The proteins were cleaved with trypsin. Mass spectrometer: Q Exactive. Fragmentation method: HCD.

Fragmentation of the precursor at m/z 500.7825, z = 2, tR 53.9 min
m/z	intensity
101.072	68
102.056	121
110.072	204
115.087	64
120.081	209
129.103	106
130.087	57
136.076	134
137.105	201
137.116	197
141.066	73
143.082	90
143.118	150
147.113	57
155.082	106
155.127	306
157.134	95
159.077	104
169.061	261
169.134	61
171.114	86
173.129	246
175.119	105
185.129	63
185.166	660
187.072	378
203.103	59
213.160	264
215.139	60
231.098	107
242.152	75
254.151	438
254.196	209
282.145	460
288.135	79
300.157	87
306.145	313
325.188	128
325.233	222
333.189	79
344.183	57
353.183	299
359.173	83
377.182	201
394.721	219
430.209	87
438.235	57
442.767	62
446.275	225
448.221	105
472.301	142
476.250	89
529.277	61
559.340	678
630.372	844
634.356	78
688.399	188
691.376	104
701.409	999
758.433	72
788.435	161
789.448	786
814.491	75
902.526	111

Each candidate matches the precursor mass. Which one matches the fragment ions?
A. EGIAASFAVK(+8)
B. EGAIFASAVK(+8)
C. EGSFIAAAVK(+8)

It is A, EGIAASFAVK(+8).

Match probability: 0.99
Ions assigned:
mz,ion
102.06,a1
115.09,internal-AA-CO
120.08,imm. F
137.12,y1-H2O
143.08,internal-AA
143.12,internal-GI-CO
155.13,y1
157.13,internal-IA-CO
159.08,a2
169.06,b2-H2O
171.11,internal-GI
185.13,internal-IA
187.07,b2
242.15,internal-GIA
254.20,y2
282.15,b3-H2O
288.14,internal-ASF-H2O
300.16,b3
306.15,internal-ASF
325.23,y3
353.18,b4-H2O
377.18,internal-AASF
472.30,y4
559.34,y5
630.37,y6
701.41,y7
814.49,y8